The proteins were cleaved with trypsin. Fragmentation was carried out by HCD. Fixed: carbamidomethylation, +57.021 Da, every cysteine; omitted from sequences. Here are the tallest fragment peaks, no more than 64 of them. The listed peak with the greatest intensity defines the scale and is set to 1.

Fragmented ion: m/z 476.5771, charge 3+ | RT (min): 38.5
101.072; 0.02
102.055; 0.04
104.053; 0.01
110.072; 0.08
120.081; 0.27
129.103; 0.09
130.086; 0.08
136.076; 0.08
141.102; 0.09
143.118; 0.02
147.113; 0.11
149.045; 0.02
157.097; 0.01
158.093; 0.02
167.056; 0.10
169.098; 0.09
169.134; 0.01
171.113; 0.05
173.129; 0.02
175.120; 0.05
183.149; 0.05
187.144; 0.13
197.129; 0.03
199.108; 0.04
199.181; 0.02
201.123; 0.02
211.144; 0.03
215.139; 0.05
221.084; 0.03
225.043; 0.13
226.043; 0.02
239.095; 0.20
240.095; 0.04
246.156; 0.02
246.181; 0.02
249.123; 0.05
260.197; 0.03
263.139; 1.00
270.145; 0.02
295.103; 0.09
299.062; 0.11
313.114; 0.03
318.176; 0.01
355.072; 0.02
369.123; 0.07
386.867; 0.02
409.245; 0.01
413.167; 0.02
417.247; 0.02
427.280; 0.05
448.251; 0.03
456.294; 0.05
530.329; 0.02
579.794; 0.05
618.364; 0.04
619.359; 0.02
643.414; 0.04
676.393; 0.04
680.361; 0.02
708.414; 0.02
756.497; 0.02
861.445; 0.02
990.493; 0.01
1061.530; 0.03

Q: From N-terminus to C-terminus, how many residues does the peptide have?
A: Length: 13 residues.

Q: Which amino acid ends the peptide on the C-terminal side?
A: Lysine, symbol K.

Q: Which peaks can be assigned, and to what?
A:
147.113,y1 +K
246.181,y2 +V
409.245,y3 +Y
861.445,y7
990.493,y8 +E
1061.530,y9 +A
579.794,y10^2+ +P
386.867,y10^3+
169.098,b2 +AP
270.145,b3 +T
129.103,y1-H2O
130.086,y1-NH3
141.102,a2
102.055,imm E
110.072,imm H
136.076,imm Y

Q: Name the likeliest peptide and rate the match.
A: APTPAEDLSHYVK, probability 0.99